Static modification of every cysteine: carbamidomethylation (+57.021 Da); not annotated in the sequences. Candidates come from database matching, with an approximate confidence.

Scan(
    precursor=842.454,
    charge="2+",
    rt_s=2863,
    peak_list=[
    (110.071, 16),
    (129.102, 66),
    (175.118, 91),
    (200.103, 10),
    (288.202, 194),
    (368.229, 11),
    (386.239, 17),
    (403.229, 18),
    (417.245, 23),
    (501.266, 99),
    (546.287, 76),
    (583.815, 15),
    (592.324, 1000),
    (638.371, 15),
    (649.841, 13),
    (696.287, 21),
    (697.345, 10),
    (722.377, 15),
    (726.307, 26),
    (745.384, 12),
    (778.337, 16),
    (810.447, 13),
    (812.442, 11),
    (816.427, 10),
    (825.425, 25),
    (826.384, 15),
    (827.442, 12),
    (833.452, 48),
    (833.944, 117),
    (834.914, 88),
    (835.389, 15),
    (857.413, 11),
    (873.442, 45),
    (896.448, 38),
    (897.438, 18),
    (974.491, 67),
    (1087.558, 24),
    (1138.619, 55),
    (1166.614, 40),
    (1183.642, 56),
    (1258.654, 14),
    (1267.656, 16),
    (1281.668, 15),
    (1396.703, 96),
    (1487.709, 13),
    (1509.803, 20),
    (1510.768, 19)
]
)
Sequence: SGKLDPVIGRDEEIR
ID confidence: 90%
Chemical formula: C71H122N22O25
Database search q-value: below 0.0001
Order not shown by the fragments: S1-L4, P6-D11
Peak identities:
y1	175.118
y2	288.202
y3	417.245
y4	546.287
y10	1183.642
y10 2+	592.324
y11 2+	649.841
b4	386.239
b5	501.266
b11	1138.619
b12	1267.656
b13	1396.703
y7-NH3	857.413
y10-NH3	1166.614
y10-NH3 2+	583.815
b4-H2O	368.229
parent-H2O 2+	833.452
parent-NH3 2+	833.944

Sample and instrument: The digesting enzyme was trypsin. Acquisition details: instrument Orbitrap Exploris 480, fragmentation HCD.